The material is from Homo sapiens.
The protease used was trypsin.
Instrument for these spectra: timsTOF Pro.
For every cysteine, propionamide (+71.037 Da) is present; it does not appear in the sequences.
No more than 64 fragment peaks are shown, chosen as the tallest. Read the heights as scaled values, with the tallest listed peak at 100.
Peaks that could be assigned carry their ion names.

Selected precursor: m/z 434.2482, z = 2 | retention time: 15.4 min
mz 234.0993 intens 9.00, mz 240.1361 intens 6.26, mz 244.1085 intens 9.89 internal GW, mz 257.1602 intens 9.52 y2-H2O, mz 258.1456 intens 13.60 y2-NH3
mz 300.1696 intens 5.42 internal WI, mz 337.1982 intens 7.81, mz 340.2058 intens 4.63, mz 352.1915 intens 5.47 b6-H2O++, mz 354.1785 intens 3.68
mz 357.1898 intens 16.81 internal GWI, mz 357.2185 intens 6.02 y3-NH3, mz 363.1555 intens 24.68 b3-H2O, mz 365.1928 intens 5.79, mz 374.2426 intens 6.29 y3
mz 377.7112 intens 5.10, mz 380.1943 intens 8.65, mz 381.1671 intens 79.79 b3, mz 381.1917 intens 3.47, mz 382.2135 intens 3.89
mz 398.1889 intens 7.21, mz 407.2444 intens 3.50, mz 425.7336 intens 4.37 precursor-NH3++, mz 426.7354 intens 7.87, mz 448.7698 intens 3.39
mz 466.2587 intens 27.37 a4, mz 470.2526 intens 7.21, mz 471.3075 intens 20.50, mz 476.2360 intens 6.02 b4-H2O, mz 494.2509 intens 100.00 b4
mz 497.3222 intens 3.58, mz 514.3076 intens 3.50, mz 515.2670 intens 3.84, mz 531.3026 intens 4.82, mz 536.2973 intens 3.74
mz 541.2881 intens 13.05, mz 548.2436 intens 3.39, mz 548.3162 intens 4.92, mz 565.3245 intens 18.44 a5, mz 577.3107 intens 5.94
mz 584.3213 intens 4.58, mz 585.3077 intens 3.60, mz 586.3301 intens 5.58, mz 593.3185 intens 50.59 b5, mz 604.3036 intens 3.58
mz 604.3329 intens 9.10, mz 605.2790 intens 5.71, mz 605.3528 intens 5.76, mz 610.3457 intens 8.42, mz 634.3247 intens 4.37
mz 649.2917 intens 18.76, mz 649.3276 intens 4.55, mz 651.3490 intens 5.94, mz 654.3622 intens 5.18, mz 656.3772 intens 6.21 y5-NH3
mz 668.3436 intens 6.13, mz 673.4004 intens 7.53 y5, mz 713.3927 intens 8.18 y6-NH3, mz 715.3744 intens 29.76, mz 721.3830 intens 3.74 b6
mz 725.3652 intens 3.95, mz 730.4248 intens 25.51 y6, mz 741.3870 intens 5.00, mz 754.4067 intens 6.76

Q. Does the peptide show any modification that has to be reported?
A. None to report.

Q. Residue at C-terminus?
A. Lysine, written K.

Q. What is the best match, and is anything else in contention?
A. HGWIVQK
Assignment confidence: high
Next best: none found

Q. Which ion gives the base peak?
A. The ion observed at m/z 494.2509 is b4. It represents the first 4 residues (HGWI), charge 1+.

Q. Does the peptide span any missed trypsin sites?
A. Count: 0.

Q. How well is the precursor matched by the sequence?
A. By calculation the m/z is 434.2454, which means an error of +6.4 ppm.

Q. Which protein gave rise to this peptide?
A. Glycolipid transfer protein (GLTP, Q9NZD2), residues 140 to 146.